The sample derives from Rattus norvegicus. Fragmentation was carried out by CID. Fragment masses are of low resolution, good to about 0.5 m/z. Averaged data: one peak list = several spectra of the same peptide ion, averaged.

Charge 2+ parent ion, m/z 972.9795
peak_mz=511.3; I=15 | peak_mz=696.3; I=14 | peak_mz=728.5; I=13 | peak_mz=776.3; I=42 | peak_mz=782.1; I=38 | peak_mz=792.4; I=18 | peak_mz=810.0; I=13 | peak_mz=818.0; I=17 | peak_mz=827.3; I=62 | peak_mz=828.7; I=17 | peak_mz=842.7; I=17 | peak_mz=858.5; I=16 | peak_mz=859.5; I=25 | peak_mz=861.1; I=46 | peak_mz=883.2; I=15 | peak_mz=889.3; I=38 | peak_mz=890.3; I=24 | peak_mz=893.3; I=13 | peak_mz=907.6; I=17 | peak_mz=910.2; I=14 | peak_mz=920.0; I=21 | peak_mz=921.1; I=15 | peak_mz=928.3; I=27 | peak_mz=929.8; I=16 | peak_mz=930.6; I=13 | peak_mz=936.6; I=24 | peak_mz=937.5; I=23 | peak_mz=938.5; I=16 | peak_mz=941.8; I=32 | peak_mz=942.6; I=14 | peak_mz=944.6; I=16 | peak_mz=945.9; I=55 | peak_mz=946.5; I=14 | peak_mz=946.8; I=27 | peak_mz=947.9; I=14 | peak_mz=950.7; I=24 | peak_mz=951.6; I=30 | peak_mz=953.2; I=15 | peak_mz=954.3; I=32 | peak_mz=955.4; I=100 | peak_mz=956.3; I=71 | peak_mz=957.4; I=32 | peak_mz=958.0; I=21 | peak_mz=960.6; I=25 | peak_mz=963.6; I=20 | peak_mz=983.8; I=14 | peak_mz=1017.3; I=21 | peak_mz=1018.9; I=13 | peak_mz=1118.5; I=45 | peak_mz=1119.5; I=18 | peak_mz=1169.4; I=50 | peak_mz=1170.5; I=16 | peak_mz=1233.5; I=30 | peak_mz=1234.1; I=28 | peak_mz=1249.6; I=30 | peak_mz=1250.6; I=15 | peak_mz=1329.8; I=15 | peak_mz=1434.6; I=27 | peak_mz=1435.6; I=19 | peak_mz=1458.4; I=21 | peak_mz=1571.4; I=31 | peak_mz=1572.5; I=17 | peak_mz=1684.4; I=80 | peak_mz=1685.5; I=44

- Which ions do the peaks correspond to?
  776.3 y6, 889.3 y7 +L, 1017.3 y8 +Q, 1118.5 y9 +T, 1249.6 y10 +M, 1434.6 y12 +GQ, 782.1 y13^2+ +Q, 861.1 y15^2+ +SA, 696.3 b7, 827.3 b8 +M, 928.3 b9 +T, 1169.4 b11 +QL, 1458.4 b13 +C(cam)E, 890.3 y7 isotope, 1119.5 y9 isotope, 1170.5 b11 isotope, 1250.6 y10 isotope, 1435.6 y12 isotope

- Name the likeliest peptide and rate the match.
  - Q(pyro)LSAQGQMTQLC(cam)ELINK | secure

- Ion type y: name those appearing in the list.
  y6, y7, y8, y9, y10, y12, y13 and y15.